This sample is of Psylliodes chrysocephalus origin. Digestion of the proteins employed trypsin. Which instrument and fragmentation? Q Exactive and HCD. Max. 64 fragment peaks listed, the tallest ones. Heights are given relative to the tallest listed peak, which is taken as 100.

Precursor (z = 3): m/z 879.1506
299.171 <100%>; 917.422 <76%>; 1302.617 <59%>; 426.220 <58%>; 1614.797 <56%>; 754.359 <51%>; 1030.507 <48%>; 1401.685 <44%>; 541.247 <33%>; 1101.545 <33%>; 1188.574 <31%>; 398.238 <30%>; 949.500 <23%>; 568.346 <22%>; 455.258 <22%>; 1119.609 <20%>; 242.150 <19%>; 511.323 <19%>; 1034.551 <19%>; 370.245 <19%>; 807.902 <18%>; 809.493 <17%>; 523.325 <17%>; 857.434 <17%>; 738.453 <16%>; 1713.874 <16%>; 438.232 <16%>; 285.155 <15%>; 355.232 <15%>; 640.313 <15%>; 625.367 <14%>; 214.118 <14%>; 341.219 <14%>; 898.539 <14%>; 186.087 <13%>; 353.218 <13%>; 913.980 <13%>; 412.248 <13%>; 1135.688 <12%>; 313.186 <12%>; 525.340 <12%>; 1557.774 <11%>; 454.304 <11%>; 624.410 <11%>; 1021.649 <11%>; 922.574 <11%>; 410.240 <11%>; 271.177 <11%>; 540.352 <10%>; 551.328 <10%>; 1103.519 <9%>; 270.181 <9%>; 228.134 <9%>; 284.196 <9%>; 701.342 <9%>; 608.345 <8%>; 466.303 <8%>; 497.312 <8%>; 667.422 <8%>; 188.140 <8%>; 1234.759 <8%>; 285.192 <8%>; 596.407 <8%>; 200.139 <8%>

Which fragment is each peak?
186.087: internal GQ; 200.139: internal QV-28; 214.118: internal VN; 228.134: internal QV; 242.150: internal GIA; 270.181: internal VGL; 271.177: a3; 284.196: internal LGI; 285.155: internal GQV; 299.171: b3; 313.186: internal VVN; 341.219: internal GLGI; 355.232: internal LGIA; 370.245: a4; 398.238: b4; 426.220: y4; 438.232: b5-17; 455.258: b5; 540.352: a6; 541.247: y5; 568.346: b6; 608.345: b7-17; 625.367: b7; 640.313: y6; 701.342: y13^2; 738.453: b8; 754.359: y7; 807.902: y16^2; 809.493: b9; 857.434: y17^2; 913.980: y18^2; 917.422: y8; 922.574: b10; 949.500: y19^2; 1021.649: b11; 1030.507: y9; 1034.551: y21^2; 1101.545: y10; 1119.609: y23^2; 1135.688: b13; 1188.574: y11; 1234.759: b14; 1302.617: y12; 1401.685: y13; 1557.774: y15; 1614.797: y16; 1713.874: y17

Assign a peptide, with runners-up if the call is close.
IGQVGLGIALVGGVVNSALYNVDGGHR
Confidence in the match: very strong

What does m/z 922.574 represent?
m/z 922.574 is due to b10, that is, the first 10 residues (IGQVGLGIAL), charge 1+.

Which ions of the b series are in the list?
b3, b4, b5, b6, b7, b8, b9, b10, b11, b13 and b14.

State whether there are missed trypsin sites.
Zero.